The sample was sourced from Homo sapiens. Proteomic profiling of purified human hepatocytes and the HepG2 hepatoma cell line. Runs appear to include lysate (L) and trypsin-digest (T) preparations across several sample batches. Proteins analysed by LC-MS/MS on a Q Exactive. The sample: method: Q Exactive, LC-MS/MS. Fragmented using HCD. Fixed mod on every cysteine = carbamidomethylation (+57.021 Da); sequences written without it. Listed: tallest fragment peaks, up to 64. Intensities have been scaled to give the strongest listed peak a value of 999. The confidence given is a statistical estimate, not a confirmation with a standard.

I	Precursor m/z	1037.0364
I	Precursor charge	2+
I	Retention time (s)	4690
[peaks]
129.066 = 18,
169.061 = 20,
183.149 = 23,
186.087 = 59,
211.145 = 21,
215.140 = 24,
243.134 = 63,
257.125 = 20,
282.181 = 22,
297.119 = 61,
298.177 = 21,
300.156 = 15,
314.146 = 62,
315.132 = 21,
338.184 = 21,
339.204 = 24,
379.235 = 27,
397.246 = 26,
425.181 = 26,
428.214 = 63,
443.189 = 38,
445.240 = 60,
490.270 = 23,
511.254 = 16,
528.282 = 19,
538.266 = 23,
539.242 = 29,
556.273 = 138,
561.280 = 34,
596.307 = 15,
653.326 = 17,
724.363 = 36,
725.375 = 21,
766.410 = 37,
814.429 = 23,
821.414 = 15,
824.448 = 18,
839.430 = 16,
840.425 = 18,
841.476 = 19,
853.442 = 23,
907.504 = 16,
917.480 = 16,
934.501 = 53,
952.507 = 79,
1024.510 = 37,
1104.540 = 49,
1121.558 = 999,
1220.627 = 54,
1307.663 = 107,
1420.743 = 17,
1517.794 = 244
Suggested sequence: LEGQQPISVPPSTNSTVYR
Est. probability: 99%
Could also be: none
Mods: none | Intensity explained: 87% | Protein match: Delta-1-pyrroline-5-carboxylate dehydrogenase, mitochondrial (ALDH4A1, P30038) | Location: 180-198 | Precursor neutral mass: 2072.058 Da | Residues whose order the peaks leave open: L1-E2, P11-S12, T13-V17, Y18-R19
Marked peaks:
183.149 → internal PI-CO
186.087 → internal GQ
211.145 → internal PI
215.140 → a2
243.134 → b2
257.125 → internal QQ
297.119 → internal EGQ-H2O
298.177 → internal PIS
300.156 → b3
314.146 → internal GQQ
315.132 → internal EGQ
338.184 → y2
339.204 → internal QPI
397.246 → internal PISV
428.214 → b4
443.189 → internal EGQQ
528.282 → a5
538.266 → b5-H2O
539.242 → b5-NH3
556.273 → b5
561.280 → y10²⁺
653.326 → b6
766.410 → b7
814.429 → y15-H2O²⁺
840.425 → y7
853.442 → b8
934.501 → b9-H2O
952.507 → b9
1024.510 → y9
1104.540 → y10-NH3
1121.558 → y10
1220.627 → y11
1307.663 → y12
1420.743 → y13
1517.794 → y14